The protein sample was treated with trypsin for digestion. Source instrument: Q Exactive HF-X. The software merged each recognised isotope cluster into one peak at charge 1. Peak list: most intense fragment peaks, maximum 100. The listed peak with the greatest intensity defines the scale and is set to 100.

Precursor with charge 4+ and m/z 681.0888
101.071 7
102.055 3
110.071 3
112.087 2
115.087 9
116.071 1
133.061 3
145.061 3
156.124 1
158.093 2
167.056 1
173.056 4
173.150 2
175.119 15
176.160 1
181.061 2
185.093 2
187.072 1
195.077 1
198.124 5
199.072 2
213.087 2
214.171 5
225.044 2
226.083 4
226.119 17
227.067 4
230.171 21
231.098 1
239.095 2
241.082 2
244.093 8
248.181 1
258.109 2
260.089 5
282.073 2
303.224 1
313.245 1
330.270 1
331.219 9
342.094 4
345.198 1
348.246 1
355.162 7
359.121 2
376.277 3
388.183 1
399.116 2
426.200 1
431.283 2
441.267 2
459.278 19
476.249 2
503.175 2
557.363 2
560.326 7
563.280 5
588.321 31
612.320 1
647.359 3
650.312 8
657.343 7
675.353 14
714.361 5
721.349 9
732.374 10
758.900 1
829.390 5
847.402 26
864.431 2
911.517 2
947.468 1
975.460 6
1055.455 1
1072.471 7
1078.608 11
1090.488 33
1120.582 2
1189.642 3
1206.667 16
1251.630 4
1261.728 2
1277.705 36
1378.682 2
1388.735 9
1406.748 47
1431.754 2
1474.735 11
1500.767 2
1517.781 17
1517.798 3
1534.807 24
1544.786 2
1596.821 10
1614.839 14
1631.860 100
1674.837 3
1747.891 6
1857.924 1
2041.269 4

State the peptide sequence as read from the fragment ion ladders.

In neutral form, the 4+ precursor at m/z 681.0888 has a mass of 2720.326 Da.

y ions read from the C-terminal end; the starting point is water plus a proton (19.018):
y1 175.119: +156.101 = R
y(n) 476.249: +301.130 = a gap that this step does not resolve
y(n) 563.280: +87.031 = S
y(n) 650.312: +87.032 = S
y(n) 721.349: +71.037 = A
y(n) 1078.608: +357.259 = K(+229.16)
y(n) 1206.667: +128.059 = Q
y(n) 1277.705: +71.038 = A
y(n) 1406.748: +129.043 = E
y(n) 1534.807: +128.059 = Q
y(n) 1631.860: +97.053 = P
What remains between the final y ion and the whole peptide (MH+)? 1089.47 = a gap that this step does not resolve

Take a proton (1.007) as the start and read the b series from the N-terminus:
b1 331.219: +330.212 = T with the terminal +229.16
b2 459.278: +128.059 = Q
b3 588.321: +129.043 = E
b4 675.353: +87.032 = S
b5 732.374: +57.021 = G
b6 847.402: +115.028 = D
b7 975.460: +128.058 = Q
b8 1090.488: +115.028 = D

That gives (+229.16)-TQESGDQDPQEAQK(+229.16)ASS(301.130 Da)R; these steps do not settle the rest.

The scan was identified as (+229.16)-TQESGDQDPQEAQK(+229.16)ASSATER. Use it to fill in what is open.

- ATE: calculated 301.127, observed 301.130
The peptide's calculated mass is 2720.325 Da.

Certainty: 99%
Matched peaks:
- 101.071: immonium Q
- 102.055: immonium E
- 112.087: immonium R-NH3
- 145.061: int(SG)
- 158.093: y1-NH3+
- 173.056: int(GD)
- 175.119: y1+
- 185.093: int(DP-CO)
- 198.124: int(PQ-CO)
- 213.087: int(DP)
- 226.119: int(PQ)
- 230.171: cleaved tag
- 231.098: int(TE)
- 244.093: int(DQ)
- 258.109: int(QE)
- 260.089: int(SGD)
- 303.224: a1+
- 331.219: b1+
- 355.162: int(PQE)
- 359.121: int(DQD)
- 388.183: y3-NH3+
- 426.200: int(PQEA)
- 431.283: a2+
- 441.267: b2-H2O+
- 459.278: b2+
- 476.249: y4+
- 557.363: int(AQK(+229.16))
- 560.326: a3+
- 563.280: y5+
- 588.321: b3+
- 647.359: a4+
- 650.312: y6+
- 657.343: b4-H2O+
- 675.353: b4+
- 714.361: b5-H2O+
- 721.349: y7+
- 732.374: b5+
- 758.900: y12-H2O++
- 829.390: b6-H2O+
- 847.402: b6+
- 911.517: int(PQEAQK(+229.16))
- 947.468: a7+
- 975.460: b7+
- 1072.471: b8-H2O+
- 1078.608: y8+
- 1090.488: b8+
- 1189.642: y9-NH3+
- 1206.667: y9+
- 1277.705: y10+
- 1388.735: y11-H2O+
- 1406.748: y11+
- 1517.781: y12-NH3+
- 1534.807: y12+
- 1614.839: y13-NH3+
- 1631.860: y13+
- 1857.924: y15-NH3+